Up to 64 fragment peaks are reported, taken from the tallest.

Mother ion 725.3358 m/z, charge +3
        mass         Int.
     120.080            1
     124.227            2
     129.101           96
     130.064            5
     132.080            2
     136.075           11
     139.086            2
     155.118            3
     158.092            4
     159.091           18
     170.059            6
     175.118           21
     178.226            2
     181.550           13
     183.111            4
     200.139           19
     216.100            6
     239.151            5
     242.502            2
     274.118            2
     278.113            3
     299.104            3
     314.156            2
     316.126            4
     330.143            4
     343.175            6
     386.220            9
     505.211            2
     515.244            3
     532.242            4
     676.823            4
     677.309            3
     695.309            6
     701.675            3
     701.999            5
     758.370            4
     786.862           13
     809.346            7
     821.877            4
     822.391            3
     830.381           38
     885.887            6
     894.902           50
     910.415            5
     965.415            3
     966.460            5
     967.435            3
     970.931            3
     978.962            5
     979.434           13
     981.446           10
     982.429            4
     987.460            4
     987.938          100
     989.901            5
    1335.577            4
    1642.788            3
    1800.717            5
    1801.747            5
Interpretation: AKWESGYNTRATNYNAGDR
How sure: 0.99
PTMs: none | Elemental formula: C92H136N30O32 | Share of listed intensity explained: 63% | Bond coverage: 11 of 18 | Observed mass: 2172.986 Da | Order not fixed by the main ion series: A1-K2, G6-Y7, N8-R10, N15-D18
Fragment assignments:
  136.075 immonium Y
  158.092 y1-17
  159.091 immonium W
  175.118 y1
  183.111 b2-17
  200.139 b2
  216.100 int. NT
  278.113 int. YN
  330.143 y3-17
  386.220 b3
  532.242 y5
  676.823 y12(2+)
  677.309 y6-18
  695.309 y6
  786.862 y14(2+)
  809.346 y7
  821.877 b14(2+)
  822.391 b7
  830.381 y15(2+)
  885.887 y16-18(2+)
  894.902 y16(2+)
  910.415 y8
  979.434 y17-17(2+)
  981.446 y9
  987.938 y17(2+)
  1642.788 b14

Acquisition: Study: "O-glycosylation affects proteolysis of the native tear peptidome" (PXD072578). Taxon: Homo sapiens. Experimental condition: material: tear fluid; extract: endogenous peptides (10 kDa filtrate). The peptides under study were measured in the absence of a protease digestion step. Instrument: Orbitrap Eclipse; fragmentation: HCD.